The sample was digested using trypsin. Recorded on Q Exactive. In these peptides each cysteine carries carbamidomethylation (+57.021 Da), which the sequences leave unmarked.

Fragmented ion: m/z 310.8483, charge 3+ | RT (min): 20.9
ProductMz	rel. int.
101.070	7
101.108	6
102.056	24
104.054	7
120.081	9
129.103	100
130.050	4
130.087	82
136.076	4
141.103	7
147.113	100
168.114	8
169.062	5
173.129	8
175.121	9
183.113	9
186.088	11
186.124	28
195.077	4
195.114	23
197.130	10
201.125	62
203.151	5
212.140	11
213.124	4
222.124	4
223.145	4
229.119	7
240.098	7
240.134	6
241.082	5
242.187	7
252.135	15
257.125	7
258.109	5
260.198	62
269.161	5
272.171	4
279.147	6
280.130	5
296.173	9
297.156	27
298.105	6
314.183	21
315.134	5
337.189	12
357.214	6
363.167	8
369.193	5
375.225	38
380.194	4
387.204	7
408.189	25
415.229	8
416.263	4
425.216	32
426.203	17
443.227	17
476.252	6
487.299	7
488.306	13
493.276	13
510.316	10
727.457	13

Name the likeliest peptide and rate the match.
1. KGQEIDLK (99%)

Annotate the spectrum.
129.103  y1-H2O+
147.113  y1+
130.087  y1-NH3+
260.198  y2+
201.125  ID-CO internal
375.225  y3+
425.216  b4-H2O+
186.124  b2+
297.156  b3-NH3+
102.056  imm E
314.183  b3+
426.203  b4-NH3+
443.227  b4+
488.306  y4+
186.088  GQ internal
296.173  b3-H2O+
415.229  a4+
168.114  b2-H2O+
242.187  y2-H2O+
101.070  imm Q
240.098  QE-H2O internal
229.119  ID internal
101.108  a1+
357.214  y3-H2O+
258.109  QE internal

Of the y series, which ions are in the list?
y1, y2, y3 and y4.

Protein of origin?
Cytidylate kinase (cmk, A0AA87NSD3, Treponema medium), residues 477 to 484.

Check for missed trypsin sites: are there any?
1, after K1.

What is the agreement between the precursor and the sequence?
The theoretical m/z is 310.8467, which gives an error of +5.2 ppm.